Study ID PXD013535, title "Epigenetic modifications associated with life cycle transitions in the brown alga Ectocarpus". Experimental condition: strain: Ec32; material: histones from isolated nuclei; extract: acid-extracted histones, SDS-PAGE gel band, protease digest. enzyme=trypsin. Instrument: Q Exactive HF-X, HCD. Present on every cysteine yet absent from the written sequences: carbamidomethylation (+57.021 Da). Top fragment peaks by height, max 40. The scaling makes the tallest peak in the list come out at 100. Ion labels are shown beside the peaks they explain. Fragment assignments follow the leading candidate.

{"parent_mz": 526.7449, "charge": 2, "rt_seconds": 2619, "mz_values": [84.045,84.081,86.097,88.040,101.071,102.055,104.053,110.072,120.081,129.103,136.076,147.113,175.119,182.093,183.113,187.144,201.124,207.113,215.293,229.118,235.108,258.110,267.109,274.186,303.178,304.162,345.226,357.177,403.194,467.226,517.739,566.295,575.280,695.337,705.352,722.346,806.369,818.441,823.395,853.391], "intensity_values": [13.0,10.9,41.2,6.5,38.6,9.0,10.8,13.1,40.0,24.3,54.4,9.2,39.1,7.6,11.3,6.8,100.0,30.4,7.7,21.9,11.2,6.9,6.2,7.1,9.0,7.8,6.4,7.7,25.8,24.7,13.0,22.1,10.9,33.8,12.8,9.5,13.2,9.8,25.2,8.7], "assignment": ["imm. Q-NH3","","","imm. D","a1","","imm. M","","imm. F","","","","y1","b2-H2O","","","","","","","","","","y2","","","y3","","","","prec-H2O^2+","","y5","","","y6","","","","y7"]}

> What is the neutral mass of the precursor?
Applying (m/z − 1.00728) × 2 yields 1051.475 Da.

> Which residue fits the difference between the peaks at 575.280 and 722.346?
The peaks are 147.066 apart, matching phenylalanine (F) with residue mass 147.068.

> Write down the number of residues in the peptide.
9 amino acid residues.

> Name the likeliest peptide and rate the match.
QAMFDDAVR (prob. 99%)
Further peaks fit a co-eluting peptide: DLQEVYER/2 at m/z 526.26, with b2 229.118, y2 304.162, b3 357.177, y3 467.226, y4 566.295, y5 695.337, y6 823.395